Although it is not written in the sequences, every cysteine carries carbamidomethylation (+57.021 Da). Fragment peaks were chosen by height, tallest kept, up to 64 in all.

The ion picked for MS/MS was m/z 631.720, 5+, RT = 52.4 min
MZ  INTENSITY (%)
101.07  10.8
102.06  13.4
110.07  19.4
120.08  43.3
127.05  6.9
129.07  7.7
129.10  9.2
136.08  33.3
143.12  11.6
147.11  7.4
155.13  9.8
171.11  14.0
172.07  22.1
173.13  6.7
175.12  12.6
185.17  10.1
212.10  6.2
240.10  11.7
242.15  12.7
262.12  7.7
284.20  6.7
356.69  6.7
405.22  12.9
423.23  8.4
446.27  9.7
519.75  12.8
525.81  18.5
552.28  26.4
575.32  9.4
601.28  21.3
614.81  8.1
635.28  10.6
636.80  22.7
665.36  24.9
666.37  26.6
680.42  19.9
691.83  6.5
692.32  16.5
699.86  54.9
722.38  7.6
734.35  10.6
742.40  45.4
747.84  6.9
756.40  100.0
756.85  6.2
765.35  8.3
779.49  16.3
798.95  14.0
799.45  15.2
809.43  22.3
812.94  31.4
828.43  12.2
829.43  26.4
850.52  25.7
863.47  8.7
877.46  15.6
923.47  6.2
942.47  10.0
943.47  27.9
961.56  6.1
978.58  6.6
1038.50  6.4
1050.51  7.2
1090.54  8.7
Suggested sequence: SRLNQSQREELGLIEQAYDNPHEALSR selected as M+1
How sure: 0.85
Alternatives: -
PTMs: none
Elemental formula: C132H213N43O47
Monoisotopic mass: 3152.5599 Da
Cleavages seen: 14 of 26
Observed mass: 3153.564 Da (M+1 peak)
Residues the ladder does not order: S1-E10, L11-G12, A24-S26
Annotated peaks: 101.07 (immonium Q), 102.06 (immonium E), 110.07 (immonium H), 136.08 (immonium Y), 143.12 (int(LG-CO)), 171.11 (int(LG)), 175.12 (y1), 212.10 (int(NP)), 284.20 (int(LGL)), 356.69 (y6^2), 405.22 (y7^2), 446.27 (y4), 519.75 (y9^2), 575.32 (y5), 601.28 (y10^2), 614.81 (b10^2), 636.80 (y11^2), 691.83 (y12-H2O^2), 692.32 (y12-NH3^2), 699.86 (b12^2), 756.40 (b13^2), 765.35 (y13^2), 809.43 (y7), 812.94 (b14^2), 877.46 (b15^2), 923.47 (y8), 1038.50 (y9)

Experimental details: Species sampled: Homo sapiens. Conditions of this sample: strain: HEK293; material: cells; method: SILAC labelling; fraction: 10. Protease for the digest: trypsin. Fragmented using HCD.